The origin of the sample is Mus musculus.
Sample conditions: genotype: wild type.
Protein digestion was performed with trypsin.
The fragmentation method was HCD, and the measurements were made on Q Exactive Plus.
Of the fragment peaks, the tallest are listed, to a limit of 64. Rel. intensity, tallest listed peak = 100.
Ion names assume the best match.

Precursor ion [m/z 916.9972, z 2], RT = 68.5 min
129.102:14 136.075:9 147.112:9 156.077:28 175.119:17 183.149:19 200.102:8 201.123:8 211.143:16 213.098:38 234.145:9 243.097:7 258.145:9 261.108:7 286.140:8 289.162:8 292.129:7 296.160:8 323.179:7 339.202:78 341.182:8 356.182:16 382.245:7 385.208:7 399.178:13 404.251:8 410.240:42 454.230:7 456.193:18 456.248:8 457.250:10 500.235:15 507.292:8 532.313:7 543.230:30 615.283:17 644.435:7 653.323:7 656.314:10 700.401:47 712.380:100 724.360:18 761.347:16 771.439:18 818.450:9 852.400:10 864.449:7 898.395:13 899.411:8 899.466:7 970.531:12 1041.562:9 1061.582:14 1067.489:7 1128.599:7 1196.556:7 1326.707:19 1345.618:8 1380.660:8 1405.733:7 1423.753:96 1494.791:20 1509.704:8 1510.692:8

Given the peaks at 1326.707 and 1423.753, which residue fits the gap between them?
The gap amounts to 97.046; the matching residue is proline (P) at residue mass 97.053.

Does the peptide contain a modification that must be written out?
No reportable modification.

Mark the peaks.
- 147.112: y1+ +K
- 234.145: y2+ +S
- 404.251: y4+ +GL
- 532.313: y5+ +Q
- 700.401: y7+ +PA
- 771.439: y8+ +A
- 970.531: y10+ +AQ
- 1041.562: y11+ +A
- 1128.599: y12+ +S
- 1326.707: y14+ +PT
- 1423.753: y15+ +P
- 712.380: y15++
- 1494.791: y16+ +A
- 211.143: b2+ +PL
- 339.202: b3+ +Q
- 410.240: b4+ +A
- 507.292: b5+ +P
- 129.102: y1-H2O+
- 1405.733: y15-H2O+
- 183.149: a2+
- 382.245: a4+
- 200.102: internal-QA
- 201.123: internal-LS
- 258.145: internal-GLS
- 286.140: internal-PTS
- 296.160: internal-PPT
- 454.230: internal-PPTSA

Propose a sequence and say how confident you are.
- PLQAPPTSAAQAPAQGLSK: 99%

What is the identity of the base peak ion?
Identity of m/z 712.380: y15++ - the last 15 residues (PPTSAAQAPAQGLSK), charge 2+.

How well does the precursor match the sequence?
Compared with the calculated m/z (916.9969), the error amounts to +0.3 ppm.

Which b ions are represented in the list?
b2, b3, b4 and b5.

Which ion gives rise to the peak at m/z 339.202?
m/z 339.202 corresponds to b3+, i.e. the first 3 residues (PLQ), charge 1+.